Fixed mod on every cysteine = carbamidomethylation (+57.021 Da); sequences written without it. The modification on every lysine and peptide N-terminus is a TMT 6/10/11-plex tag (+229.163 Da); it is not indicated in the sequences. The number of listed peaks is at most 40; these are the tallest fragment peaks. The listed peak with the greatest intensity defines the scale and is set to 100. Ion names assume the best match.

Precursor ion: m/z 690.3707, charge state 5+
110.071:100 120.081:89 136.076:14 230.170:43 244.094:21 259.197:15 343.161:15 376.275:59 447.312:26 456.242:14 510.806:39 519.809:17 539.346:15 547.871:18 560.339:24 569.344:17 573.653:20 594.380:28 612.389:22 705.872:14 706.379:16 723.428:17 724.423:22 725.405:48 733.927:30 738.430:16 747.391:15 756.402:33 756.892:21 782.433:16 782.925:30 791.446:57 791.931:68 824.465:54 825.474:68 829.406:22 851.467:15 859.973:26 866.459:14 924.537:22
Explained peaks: -
Shortlist: none found
Neutral mass: 3446.817 Da

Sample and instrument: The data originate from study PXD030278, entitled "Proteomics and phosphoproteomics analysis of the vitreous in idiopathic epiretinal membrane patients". Taxonomy: Homo sapiens. Recorded for this sample: material: vitreous humor. Cleaved with trypsin. The spectra come from Orbitrap Exploris 480, and fragmentation was by HCD.